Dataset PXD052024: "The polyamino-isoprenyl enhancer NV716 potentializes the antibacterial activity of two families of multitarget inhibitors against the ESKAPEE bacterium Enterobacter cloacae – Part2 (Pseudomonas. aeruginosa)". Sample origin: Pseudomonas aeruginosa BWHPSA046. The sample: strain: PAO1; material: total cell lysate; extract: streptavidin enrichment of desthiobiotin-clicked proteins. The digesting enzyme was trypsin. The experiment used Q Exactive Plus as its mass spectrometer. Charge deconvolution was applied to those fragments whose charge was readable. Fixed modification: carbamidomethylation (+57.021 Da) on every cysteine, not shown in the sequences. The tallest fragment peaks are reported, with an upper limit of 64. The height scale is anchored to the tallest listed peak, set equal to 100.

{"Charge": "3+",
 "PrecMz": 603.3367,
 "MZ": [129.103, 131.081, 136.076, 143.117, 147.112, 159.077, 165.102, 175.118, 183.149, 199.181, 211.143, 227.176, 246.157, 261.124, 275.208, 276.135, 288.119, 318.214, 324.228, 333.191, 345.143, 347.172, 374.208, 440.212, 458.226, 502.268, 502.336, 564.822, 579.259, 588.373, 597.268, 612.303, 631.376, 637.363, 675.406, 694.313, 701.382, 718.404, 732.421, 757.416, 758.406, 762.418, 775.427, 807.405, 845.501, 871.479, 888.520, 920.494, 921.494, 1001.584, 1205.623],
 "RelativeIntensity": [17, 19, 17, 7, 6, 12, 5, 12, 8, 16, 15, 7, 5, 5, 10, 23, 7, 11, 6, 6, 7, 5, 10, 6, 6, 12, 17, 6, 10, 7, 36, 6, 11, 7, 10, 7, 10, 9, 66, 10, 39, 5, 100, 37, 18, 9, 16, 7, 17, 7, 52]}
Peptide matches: {"SAFQYPLLIGSEALK(+43.01)K": "strong, 90%"}
Modified residues: carbamylation on K15
Chemical formula: C84H134N20O24
Mass error: +0.2 ppm
Share of listed intensity explained: 68%
Bond coverage: 11 of 15
Neutral mass: 1806.988 Da
Interpreted peaks: y(1)-H2O (129.103) | a(2) (131.081) | imm(Y) (136.076) | y(1) (147.112) | b(2) (159.077) | PL-CO internal (183.149) | LL-CO internal (199.181) | PL internal (211.143) | LL internal (227.176) | YP internal (261.124) | FQ internal (276.135) | SEA internal (288.119) | y(2) (318.214) | PLL internal (324.228) | GSEA internal (345.143) | AFQ internal (347.172) | YPL internal (374.208) | QYPL internal (502.268) | y(4) (502.336) | b(5)-H2O (579.259) | b(5) (597.268) | y(5) (631.376) | b(6) (694.313) | y(6)-NH3 (701.382) | y(6) (718.404) | y(7)-H2O (757.416) | y(7)-NH3 (758.406) | y(7) (775.427) | b(7) (807.405) | y(8)-NH3 (871.479) | y(8) (888.520) | b(8) (920.494) | y(9) (1001.584)